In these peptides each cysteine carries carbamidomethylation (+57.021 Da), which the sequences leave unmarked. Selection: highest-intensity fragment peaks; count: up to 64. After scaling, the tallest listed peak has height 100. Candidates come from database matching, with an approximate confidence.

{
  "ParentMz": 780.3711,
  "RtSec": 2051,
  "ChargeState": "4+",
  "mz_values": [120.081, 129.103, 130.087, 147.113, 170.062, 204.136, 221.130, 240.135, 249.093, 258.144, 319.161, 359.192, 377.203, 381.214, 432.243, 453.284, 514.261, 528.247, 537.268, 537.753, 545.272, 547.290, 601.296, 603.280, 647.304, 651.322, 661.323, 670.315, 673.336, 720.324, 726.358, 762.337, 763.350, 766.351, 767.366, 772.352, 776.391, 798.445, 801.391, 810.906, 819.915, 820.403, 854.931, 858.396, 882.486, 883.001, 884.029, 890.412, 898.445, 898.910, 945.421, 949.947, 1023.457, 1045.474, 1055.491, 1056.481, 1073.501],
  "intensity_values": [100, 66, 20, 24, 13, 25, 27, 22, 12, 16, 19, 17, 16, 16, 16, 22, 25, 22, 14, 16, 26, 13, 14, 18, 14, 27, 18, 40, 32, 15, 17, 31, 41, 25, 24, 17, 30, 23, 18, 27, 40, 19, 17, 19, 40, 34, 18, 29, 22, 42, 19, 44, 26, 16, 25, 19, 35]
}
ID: KETWQQGNTFTCSVLHEGLHNHHTEK (almost certain)
Mods: only the fixed ones; Chemical formula: C134H200N42O43S; Share of listed intensity explained: 44%; Backbone bonds with an ion: 13 of 25; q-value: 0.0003; Precursor neutral mass: 3117.455 Da
Fragment assignments:
120.08	Imm-F
129.10	y1-H2O
130.09	y1-NH3
147.11	y1
240.14	b2-H2O
258.14	b2
359.19	b3
377.20	y3
514.26	y4
528.25	b4-NH3
545.27	b4
601.30	y10++
651.32	y5
673.34	b5
726.36	y12++
801.39	b6
810.91	y14-NH3++
890.41	y15-H2O++
949.95	y16++
1055.49	b9-H2O
1056.48	b9-NH3
1073.50	b9

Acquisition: Sample source (organism): Homo sapiens. The sample: strain: HEK293T; material: cell lysate; genotype: empty vector; extract: anti-Flag immunoprecipitation. Digestion protease: trypsin. Fragmentation by HCD; spectra measured on LTQ Orbitrap.